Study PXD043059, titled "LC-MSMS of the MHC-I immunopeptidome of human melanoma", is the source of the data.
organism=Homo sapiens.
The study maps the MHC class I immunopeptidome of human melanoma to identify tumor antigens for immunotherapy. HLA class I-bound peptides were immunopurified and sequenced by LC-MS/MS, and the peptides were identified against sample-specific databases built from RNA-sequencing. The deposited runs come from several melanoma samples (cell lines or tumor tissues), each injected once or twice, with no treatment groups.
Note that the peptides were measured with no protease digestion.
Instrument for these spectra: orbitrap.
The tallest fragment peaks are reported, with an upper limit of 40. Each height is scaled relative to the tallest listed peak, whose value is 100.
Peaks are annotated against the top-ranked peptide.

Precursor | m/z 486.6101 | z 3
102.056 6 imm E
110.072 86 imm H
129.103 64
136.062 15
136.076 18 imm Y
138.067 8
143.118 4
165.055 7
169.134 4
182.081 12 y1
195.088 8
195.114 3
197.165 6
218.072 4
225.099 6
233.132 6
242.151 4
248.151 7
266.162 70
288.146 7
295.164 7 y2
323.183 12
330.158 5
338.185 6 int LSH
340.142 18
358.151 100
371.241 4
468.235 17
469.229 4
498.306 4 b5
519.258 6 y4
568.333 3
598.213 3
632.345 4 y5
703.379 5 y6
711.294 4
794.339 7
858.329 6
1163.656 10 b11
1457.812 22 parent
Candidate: KIQAGKEALSHLY - 99%
Chemical formula: C66H108N18O19; Error: +3.2 ppm; From protein: HEAT repeat-containing protein 5A (HEATR5A, Q86XA9); Species: Homo sapiens; Residues the ladder does not order: K1-G5, K6-E7, S10-H11